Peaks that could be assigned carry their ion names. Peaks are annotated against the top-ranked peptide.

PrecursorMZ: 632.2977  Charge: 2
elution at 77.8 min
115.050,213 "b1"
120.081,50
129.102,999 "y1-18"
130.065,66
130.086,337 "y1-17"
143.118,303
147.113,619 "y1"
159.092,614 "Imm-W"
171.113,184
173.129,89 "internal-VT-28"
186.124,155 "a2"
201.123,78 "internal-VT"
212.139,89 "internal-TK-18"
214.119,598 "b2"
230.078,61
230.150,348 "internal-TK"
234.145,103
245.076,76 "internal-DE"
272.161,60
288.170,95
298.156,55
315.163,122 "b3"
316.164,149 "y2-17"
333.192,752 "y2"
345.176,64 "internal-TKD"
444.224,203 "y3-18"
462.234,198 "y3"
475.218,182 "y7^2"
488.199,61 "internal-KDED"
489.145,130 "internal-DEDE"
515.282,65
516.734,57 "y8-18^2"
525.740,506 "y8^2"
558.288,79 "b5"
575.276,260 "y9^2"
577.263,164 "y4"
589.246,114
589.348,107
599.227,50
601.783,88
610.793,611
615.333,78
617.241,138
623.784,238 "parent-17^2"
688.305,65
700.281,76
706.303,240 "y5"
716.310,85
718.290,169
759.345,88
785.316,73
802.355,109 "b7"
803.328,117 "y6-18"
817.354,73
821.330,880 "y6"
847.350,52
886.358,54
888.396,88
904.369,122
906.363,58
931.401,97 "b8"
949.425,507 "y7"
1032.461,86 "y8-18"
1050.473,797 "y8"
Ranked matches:
  (carb)-AVTKDEDEWK, probability 99%
Chemical formula: C54H82N14O21; Calculated monoisotopic mass: 1262.5779 Da; Intensity explained: 76%; Bond coverage: 9 of 9; Protein: Protein CDV3 homolog (CDV3, Q9UKY7); Protein positions: 77-86; Residues whose order the peaks leave open: none

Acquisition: In terms of species, the sample is from Homo sapiens. Recorded for this sample: material: cell line; strain: SNU119. The digesting enzyme was trypsin. Fragmentation used: HCD.